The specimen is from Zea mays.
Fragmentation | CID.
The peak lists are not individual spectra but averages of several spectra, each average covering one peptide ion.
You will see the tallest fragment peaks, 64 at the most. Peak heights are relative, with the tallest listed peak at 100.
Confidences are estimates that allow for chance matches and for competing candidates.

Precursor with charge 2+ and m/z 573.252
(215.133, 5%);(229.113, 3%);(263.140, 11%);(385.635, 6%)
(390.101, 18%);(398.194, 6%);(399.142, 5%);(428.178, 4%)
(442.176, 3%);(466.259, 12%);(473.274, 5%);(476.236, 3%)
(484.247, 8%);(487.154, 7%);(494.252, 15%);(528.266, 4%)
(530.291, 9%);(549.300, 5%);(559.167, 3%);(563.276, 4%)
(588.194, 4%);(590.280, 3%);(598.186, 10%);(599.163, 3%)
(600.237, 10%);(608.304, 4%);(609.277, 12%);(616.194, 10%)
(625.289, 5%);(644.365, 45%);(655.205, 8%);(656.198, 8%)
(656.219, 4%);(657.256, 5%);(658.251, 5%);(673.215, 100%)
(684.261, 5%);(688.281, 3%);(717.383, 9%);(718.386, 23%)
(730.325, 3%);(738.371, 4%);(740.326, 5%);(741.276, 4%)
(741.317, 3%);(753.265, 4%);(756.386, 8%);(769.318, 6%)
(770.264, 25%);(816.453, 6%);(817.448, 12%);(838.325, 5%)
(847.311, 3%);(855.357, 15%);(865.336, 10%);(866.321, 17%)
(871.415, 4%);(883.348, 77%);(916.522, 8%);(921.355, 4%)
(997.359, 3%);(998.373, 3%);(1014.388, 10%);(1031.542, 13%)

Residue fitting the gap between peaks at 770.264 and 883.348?
The gap comes to 113.084. The residue that fits is leucine or isoleucine (L/I), residue mass 113.084.

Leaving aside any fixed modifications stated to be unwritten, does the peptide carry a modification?
Yes, list carbamidomethylation on C2.

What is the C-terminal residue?
Leucine or isoleucine (L/I).

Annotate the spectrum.
263.140 (y2+), 390.101 (b3+), 399.142 (internal DPEG), 473.274 (y4+), 487.154 (b4+), 494.252 (internal PEGPL), 530.291 (y5+), 588.194 (a5+), 598.186 (b5-H2O+), 599.163 (b5-NH3+), 616.194 (b5+), 625.289 (internal PEGPLM), 655.205 (b6-H2O+), 656.198 (b6-NH3+), 656.219 (b6-H2O+ 13C), 673.215 (b6+), 738.371 (y7-H2O+), 756.386 (y7+), 770.264 (b7+), 855.357 (a8+), 865.336 (b8-H2O+), 866.321 (b8-NH3+), 871.415 (y8+), 883.348 (b8+), 997.359 (b9-NH3+), 998.373 (b9-NH3+ 13C), 1014.388 (b9+)

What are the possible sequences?
NC(+57.02)DPEGPLML (high)

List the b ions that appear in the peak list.
b3, b4, b5, b6, b7, b8 and b9.

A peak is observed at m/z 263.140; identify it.
The m/z 263.140 peak is y2+, meaning the last 2 residues (ML), charge 1+.

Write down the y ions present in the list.
y2, y4, y5, y7 and y8.

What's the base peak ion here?
The peak at m/z 673.215 comes from b6+, that is, the first 6 residues (NCDPEG), charge 1+.